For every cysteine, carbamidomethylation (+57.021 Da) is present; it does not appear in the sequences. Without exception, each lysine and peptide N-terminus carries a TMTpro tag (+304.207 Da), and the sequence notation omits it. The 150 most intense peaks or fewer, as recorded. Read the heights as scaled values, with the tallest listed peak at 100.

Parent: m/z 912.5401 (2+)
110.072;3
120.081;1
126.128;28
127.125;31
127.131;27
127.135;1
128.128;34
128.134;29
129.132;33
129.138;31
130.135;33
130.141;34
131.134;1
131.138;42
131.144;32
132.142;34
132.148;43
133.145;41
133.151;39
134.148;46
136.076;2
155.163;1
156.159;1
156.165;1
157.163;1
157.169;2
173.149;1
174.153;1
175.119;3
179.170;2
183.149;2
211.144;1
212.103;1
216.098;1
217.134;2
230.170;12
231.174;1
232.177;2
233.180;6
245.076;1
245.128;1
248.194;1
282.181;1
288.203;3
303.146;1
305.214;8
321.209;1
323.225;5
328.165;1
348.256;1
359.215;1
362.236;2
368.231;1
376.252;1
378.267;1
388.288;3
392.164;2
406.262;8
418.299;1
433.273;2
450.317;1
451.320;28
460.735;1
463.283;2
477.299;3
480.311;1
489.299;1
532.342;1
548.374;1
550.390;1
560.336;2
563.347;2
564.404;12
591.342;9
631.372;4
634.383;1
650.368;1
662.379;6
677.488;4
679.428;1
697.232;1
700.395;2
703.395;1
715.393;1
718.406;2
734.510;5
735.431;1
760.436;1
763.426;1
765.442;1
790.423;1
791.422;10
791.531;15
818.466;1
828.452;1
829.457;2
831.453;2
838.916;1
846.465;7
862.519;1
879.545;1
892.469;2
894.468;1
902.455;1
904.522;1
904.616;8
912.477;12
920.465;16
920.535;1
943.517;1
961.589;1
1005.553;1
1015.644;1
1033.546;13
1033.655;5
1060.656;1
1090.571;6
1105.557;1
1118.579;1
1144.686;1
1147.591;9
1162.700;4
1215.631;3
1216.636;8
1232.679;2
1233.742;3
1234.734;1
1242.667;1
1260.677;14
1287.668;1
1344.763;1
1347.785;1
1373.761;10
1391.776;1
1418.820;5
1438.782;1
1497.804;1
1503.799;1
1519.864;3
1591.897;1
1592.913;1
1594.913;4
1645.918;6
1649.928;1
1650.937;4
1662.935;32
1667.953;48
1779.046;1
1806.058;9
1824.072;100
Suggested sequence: TGQAEELGGLLK, almost certain, 99%
Modified residues: only the fixed ones
Formula: C68[13C]14H140N16[15N]4O25
Explained intensity: 77%
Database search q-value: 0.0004
Protein: 26S proteasome non-ATPase regulatory subunit 11 (PSMD11, A0A9F2Q306)
Residues: 60-71
Precursor neutral mass: 1823.066 Da
Order taken from the database: none
Labelled peaks: reporter ion at 126.128, reporter ion at 127.125, reporter ion at 127.131, reporter ion at 127.135, reporter ion at 128.128, reporter ion at 128.134, reporter ion at 129.132, reporter ion at 129.138, reporter ion at 130.135, reporter ion at 130.141, reporter ion at 131.134, reporter ion at 131.138, reporter ion at 131.144, reporter ion at 132.142, reporter ion at 132.148, reporter ion at 133.145, reporter ion at 133.151, reporter ion at 134.148, whole tag at 305.214, a1 at 378.267, b1 at 406.262, y1 at 451.320, b2 at 463.283, a3 at 563.347, y2 at 564.404, b3 at 591.342, a4 at 634.383, b4 at 662.379, y3 at 677.488, y4 at 734.510, a5 at 763.426, b5 at 791.422, y5 at 791.531, a6 at 892.469, b6-H2O at 902.455, y6 at 904.616, b6 at 920.465, a7 at 1005.553, y7-H2O at 1015.644, b7 at 1033.546, y7 at 1033.655, b8 at 1090.571, y8-H2O at 1144.686, b9 at 1147.591, y8 at 1162.700, a10 at 1232.679, y9 at 1233.742, b10-H2O at 1242.667, b10 at 1260.677, y10-NH3 at 1344.763, b11 at 1373.761, y11 at 1418.820, precursor at 1824.072

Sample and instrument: Species: Python bivittatus. The proteins underwent trypsin digestion. Tandem mass spectra were obtained on Q Exactive HF-X. Where isotope peaks gave a fragment's charge, it was converted to its singly charged m/z.